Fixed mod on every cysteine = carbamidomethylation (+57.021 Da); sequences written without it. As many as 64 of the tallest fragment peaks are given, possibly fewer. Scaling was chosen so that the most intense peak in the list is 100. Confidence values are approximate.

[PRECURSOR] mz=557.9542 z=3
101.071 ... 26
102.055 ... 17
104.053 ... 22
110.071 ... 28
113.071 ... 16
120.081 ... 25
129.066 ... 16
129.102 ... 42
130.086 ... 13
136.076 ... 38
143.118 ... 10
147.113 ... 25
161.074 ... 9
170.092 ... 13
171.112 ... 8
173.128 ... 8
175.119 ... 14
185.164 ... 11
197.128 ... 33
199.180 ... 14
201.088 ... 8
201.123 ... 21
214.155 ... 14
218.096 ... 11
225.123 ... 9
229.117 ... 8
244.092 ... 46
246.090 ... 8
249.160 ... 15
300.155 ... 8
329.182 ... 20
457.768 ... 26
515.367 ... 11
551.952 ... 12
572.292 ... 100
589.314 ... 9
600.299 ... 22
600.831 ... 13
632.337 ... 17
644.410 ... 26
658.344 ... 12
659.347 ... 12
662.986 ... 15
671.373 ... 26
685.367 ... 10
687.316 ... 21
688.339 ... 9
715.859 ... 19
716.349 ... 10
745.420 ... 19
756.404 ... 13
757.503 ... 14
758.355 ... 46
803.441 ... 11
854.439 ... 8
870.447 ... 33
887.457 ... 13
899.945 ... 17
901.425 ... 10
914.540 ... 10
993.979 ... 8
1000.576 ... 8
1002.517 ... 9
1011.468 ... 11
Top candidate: QLDDAEDQLEVLRK [99%]
Mods: none
Precursor mass error: -4.0 ppm
Explained intensity: 23%
Cleavages seen: 7 of 13
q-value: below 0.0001
Neutral mass: 1670.841 Da
Residues the ladder does not order: Q1-L2, A5-E6, D7-L9, V11-R13
Explained peaks:
147.113: y1+
515.367: y4+
644.410: y5+
1000.576: y8+
600.831: y10++
658.344: y11++
715.859: y12++
129.102: y1-H2O+
130.086: y1-NH3+
225.123: b2-NH3+
101.071: a1+
214.155: a2+
329.182: a3+
551.952: p-H2O+++
102.055: imm(E)

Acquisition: Enzymatic digestion was performed using trypsin. The spectra come from Orbitrap Exploris 480, and fragmentation was by HCD.